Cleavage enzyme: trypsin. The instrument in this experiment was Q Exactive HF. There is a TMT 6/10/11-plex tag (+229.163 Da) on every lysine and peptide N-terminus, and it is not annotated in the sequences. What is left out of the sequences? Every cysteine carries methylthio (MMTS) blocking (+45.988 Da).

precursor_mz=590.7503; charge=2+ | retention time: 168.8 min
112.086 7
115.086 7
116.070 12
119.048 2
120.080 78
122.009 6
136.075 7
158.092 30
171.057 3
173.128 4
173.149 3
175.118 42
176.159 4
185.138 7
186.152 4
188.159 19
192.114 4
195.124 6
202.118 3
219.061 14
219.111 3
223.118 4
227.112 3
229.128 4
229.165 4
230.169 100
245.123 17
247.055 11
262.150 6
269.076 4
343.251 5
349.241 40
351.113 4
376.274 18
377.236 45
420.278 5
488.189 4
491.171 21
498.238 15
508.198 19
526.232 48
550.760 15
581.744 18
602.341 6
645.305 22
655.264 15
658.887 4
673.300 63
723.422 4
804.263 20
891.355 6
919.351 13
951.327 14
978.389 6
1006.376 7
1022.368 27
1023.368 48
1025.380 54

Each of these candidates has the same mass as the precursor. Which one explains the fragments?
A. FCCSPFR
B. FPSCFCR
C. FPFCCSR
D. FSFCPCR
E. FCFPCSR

E
The number of matched b and y ions is 6 for A, 4 for B, 6 for C, 4 for D and 10 for E.

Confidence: 99%
Matched peaks: y1 (175.118) | y2 (262.150) | y4 (508.198) | y5 (655.264) | y6 (804.263) | b1 (377.236) | b2 (526.232) | b3 (673.300) | b5 (919.351) | b6 (1006.376) | y1-NH3 (158.092) | y2-NH3 (245.123) | y4-NH3 (491.171) | a1 (349.241) | a2 (498.238) | a3 (645.305) | a5 (891.355) | a6 (978.389) | precursor-H2O(2+) (581.744) | internal PC-CO (219.061) | internal PC (247.055) | imm R-NH3 (112.086) | imm F (120.080) | cleaved tag (230.169)